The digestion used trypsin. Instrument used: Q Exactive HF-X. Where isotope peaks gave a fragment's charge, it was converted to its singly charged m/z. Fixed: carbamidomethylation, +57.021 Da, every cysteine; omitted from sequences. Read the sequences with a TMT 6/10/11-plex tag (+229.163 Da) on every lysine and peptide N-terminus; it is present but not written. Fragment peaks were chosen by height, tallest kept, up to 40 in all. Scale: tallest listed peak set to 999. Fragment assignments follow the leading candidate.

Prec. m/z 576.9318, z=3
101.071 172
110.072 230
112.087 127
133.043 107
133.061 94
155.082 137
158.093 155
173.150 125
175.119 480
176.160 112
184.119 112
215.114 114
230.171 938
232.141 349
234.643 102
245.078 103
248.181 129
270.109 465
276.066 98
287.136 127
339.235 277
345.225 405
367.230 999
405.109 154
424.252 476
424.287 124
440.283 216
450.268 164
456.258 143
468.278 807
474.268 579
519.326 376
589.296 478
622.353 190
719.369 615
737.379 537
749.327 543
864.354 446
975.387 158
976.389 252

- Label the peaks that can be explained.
  175.119 y1, 232.141 y2, 345.225 y3, 474.268 y4, 589.296 y5, 749.327 y6, 864.354 y7, 367.230 b1, 184.119 b1++, 468.278 b2, 234.643 b2++, 622.353 b4, 737.379 b5, 158.093 y1-NH3, 215.114 y2-NH3, 456.258 y4-H2O, 975.387 y8-NH3, 450.268 b2-H2O, 719.369 b5-H2O, 339.235 a1, 440.283 a2, 155.082 internal PG, 245.078 internal DE, 270.109 internal PGD, 276.066 internal DC, 405.109 internal CDE, 101.071 imm. Q, 110.072 imm. H, 112.087 imm. R-NH3, 133.043 imm. C(cam), 230.171 cleaved tag

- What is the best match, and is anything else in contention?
  1) HTPGDQDCDELGR 0.99

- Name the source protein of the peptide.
  Chromosome transmission fidelity protein 8 homolog (CHTF8, P0CG13), residues 76 to 88.

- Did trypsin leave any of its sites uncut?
  None.

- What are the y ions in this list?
  y1, y2, y3, y4, y5, y6 and y7.